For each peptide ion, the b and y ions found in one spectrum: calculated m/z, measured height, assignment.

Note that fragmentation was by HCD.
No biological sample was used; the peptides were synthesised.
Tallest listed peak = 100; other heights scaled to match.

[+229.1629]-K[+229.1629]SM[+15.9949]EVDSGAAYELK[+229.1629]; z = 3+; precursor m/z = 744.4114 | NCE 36
294.218	8	b1(2+)
337.734	6	b2(2+)
376.276	97	y1
391.237	2	y4(2+)
411.251	6	b3(2+)
462.274	3	y6(2+)
475.773	28	b4(2+)
489.360	100	y2
525.307	16	b5(2+)
582.820	58	b6(2+)
587.428	12	b1
618.402	86	y3
626.336	20	b7(2+)
641.348	2	y10(2+)
654.847	44	b8(2+)
690.366	66	b9(2+)
725.884	48	b10(2+)
781.466	98	y4
807.416	9	b11(2+)
852.503	69	y5
871.937	16	b12(2+)
923.540	20	y6
928.479	3	b13(2+)
980.561	36	y7
1049.607	6	b5
1067.593	59	y8
1164.633	6	b6
1182.620	28	y9
1281.689	9	y10
1379.724	5	b9
1450.761	5	b10

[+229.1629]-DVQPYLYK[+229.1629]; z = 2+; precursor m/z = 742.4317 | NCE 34
345.197	59	b1
376.276	35	y1
444.266	35	b2
539.339	34	y2
572.324	81	b3
652.423	16	y3
815.486	8	y4
832.440	17	b5
912.539	100	y5
945.524	21	b6
1040.598	6	y6
1139.666	28	y7

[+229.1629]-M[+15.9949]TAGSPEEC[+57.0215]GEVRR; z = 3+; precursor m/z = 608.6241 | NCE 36
166.114	2	y2(2+)
175.119	52	y1
215.648	39	y3(2+)
280.169	2	y4(2+)
308.680	8	y5(2+)
331.220	3	y2
377.206	7	b1
388.695	58	y6(2+)
430.288	8	y3
453.217	53	y7(2+)
478.253	5	b2
549.290	4	b3
559.331	2	y4
566.264	30	y9(2+)
606.312	12	b4
609.780	5	y10(2+)
616.353	10	y5
638.291	8	y11(2+)
673.810	100	y12(2+)
693.344	37	b5
724.333	36	y13(2+)
776.383	12	y6
825.377	7	b13(2+)
905.426	7	y7
919.439	9	b7
1034.468	3	y8
1048.482	5	b8
1131.521	5	y9
1275.575	2	y11
1394.577	2	b11
1447.659	2	y13

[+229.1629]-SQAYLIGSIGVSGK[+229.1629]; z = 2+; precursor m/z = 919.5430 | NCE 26
317.202	14	b1
376.276	38	y1
433.297	16	y2
445.261	19	b2
516.298	29	b3
520.329	38	y3
619.398	6	y4
676.419	48	y5
679.361	44	b4
789.503	14	y6
792.445	58	b5
905.529	73	b6
933.557	100	y8
962.551	17	b7
1046.641	42	y9
1049.583	18	b8
1159.725	24	y10
1162.667	14	b9
1219.688	9	b10
1318.757	17	b11
1322.788	16	y11
1393.825	11	y12
1405.789	6	b12
1521.884	4	y13

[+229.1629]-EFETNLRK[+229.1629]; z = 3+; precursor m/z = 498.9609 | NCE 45
266.692	2	y2(2+)
323.234	9	y3(2+)
359.213	86	b1
376.276	100	y1
430.779	17	y5(2+)
495.301	5	y6(2+)
506.281	67	b2
560.303	6	b7(2+)
568.835	15	y7(2+)
635.324	65	b3
736.371	23	b4
850.414	27	b5
860.552	4	y5
963.498	13	b6
989.594	3	y6
1119.600	4	b7